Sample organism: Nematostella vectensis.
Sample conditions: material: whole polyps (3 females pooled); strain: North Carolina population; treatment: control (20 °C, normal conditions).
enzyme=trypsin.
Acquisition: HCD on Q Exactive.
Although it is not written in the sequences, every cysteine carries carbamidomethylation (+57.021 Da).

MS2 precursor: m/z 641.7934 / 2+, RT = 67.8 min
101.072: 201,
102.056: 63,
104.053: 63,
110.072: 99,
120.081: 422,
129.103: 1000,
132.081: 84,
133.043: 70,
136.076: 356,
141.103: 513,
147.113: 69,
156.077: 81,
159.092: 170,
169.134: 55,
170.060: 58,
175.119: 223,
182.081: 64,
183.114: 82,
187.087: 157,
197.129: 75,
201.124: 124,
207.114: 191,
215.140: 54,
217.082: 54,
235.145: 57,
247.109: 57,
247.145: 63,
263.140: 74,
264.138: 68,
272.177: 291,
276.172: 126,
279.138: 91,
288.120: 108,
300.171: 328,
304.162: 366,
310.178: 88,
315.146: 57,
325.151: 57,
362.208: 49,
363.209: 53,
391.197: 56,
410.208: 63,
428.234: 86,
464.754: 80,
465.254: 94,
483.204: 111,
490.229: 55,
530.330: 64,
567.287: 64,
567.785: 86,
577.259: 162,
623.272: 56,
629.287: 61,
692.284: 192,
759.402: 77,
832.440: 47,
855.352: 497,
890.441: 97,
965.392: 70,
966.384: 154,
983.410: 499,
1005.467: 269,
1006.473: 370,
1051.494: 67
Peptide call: LWQYDSADER
Estimated confidence: confident, 99%
Molecular formula: C56H79N15O20
Intensity explained: 40%
Bonds covered: 7 of 9
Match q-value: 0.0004
From protein: NIPSNAP domain-containing protein (NEMVEDRAFT_v1g186249, A7S6D8)
Protein positions: 191-200
Species: Nematostella vectensis
Specificity: one end was not made by the enzyme
Order not shown by the fragments: L1-W2, A7-D8
Fragment annotation: 175.119 y1, 304.162 y2, 490.229 y4, 577.259 y5, 692.284 y6, 855.352 y7, 983.410 y8, 300.171 b2, 428.234 b3, 965.392 y8-H2O, 966.384 y8-NH3, 483.204 y8-H2O^2+, 272.177 a2, 101.072 imm. Q, 102.056 imm. E, 136.076 imm. Y, 159.092 imm. W